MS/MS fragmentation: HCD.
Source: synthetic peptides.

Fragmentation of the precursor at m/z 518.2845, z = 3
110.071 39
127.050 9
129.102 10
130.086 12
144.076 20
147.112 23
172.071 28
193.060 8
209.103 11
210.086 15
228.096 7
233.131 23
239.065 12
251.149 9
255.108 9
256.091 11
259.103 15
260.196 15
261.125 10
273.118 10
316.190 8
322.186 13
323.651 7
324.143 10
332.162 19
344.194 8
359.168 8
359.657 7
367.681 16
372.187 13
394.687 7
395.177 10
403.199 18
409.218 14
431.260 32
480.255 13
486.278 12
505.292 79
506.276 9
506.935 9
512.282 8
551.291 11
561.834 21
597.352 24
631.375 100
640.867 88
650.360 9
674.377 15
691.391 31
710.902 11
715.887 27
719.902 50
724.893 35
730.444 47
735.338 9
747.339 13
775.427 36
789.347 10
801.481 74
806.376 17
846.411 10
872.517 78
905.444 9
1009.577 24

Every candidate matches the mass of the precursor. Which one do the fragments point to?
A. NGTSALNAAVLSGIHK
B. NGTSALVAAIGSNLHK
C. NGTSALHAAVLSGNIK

Pick C, NGTSALHAAVLSGNIK. Matched b and y ions by option: 10 for A, 10 for B and 17 for C.

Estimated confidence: confident, 99%
Peak identities: 147.112 y1; 260.196 y2; 431.260 y4; 631.375 y6; 316.190 y6^2+; 730.444 y7; 801.481 y8; 872.517 y9; 1009.577 y10; 505.292 y10^2+; 561.834 y11^2+; 597.352 y12^2+; 640.867 y13^2+; 691.391 y14^2+; 719.902 y15^2+; 172.071 b2; 273.118 b3; 129.102 y1-H2O; 130.086 y1-NH3; 710.902 y15-H2O^2+; 255.108 b3-H2O; 256.091 b3-NH3; 332.162 b7-H2O^2+; 735.338 b8-NH3; 367.681 b8-H2O^2+; 806.376 b9-NH3; 403.199 b9-H2O^2+; 905.444 b10-NH3; 144.076 a2; 512.282 parent-H2O^3+; 209.103 int HA; 251.149 int LH; 259.103 int SGN; 322.186 int ALH; 372.187 int LSGN; 409.218 int SALH; 110.071 immonium H